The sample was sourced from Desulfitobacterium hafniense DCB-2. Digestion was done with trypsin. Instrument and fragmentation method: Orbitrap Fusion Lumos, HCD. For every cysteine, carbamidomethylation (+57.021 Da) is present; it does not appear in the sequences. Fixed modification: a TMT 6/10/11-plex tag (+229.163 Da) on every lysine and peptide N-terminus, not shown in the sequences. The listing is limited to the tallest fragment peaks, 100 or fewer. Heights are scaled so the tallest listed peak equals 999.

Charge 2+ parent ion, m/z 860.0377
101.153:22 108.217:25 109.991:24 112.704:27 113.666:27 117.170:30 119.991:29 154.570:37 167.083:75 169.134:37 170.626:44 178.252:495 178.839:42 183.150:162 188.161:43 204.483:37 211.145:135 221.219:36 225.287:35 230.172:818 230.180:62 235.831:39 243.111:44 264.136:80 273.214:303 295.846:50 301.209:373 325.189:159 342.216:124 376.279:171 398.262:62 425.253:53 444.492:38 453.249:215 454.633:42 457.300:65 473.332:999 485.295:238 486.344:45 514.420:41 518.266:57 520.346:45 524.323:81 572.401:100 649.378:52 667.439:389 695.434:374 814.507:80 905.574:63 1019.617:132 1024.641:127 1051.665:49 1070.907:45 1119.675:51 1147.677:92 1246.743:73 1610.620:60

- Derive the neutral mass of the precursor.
  Applying (m/z − 1.00728) × 2 yields 1718.061 Da.

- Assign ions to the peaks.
  376.279 -> y1, 473.332 -> y2, 572.401 -> y3, 814.507 -> y5, 1024.641 -> y7, 301.209 -> b1, 398.262 -> b2, 485.295 -> b3, 695.434 -> b5, 905.574 -> b7, 1019.617 -> b8, 1147.677 -> b9, 1246.743 -> b10, 273.214 -> a1, 457.300 -> a3, 667.439 -> a5, 1119.675 -> a9, 183.150 -> int PI-CO, 211.145 -> int PI, 243.111 -> int NQ, 325.189 -> int PLN, 453.249 -> int PLNQ, 230.172 -> whole tag

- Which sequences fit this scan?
  APSPIPLNQVPK, secure

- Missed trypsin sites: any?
  Count: 0.

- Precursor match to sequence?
  Error in ppm: +6.5 (calculated m/z 860.0321).